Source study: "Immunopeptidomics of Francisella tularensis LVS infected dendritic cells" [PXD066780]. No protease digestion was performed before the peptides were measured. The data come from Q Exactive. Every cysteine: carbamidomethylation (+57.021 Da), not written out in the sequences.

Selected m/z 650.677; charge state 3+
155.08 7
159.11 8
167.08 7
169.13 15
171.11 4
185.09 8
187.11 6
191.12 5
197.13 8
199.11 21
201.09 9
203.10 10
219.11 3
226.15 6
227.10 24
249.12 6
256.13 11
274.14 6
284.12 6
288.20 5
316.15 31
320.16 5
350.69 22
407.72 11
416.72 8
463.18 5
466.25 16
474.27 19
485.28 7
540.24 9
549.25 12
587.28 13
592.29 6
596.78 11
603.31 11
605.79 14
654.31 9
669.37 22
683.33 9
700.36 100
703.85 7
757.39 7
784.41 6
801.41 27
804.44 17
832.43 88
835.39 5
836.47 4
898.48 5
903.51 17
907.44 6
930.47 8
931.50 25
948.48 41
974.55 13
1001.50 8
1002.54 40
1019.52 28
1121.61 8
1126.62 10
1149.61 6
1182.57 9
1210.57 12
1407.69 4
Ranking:
1. NRITPSYVAFTPEGERL - very high
Calculated mass: 1949.0007 Da | Cleavages seen: 10 of 16 | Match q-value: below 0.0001 | Taxon: Mus musculus | Measured neutral mass: 1949.009 Da | Order not fixed by the main ion series: N1-T4, P5-S6, G14-E15, R16-L17
Peak annotations:
- y2, 288.20
- y4, 474.27
- y5, 603.31
- y6, 700.36
- y6++, 350.69
- y7, 801.41
- y8, 948.48
- y9, 1019.52
- b4, 485.28
- b6, 669.37
- b7, 832.43
- b7++, 416.72
- b8, 931.50
- b8++, 466.25
- b9, 1002.54
- b10, 1149.61
- y6-NH3, 683.33
- y8-H2O, 930.47
- y9-H2O, 1001.50
- b7-H2O++, 407.72
- a7, 804.44
- a8, 903.51
- a9, 974.55
- a10, 1121.61
- int PS-H2O, 167.08
- int VA, 171.11
- int PS, 185.09
- int AF-CO, 191.12
- int TP, 199.11
- int AF, 219.11
- int PE, 227.10
- int FT, 249.12
- int PEG, 284.12
- int AFT, 320.16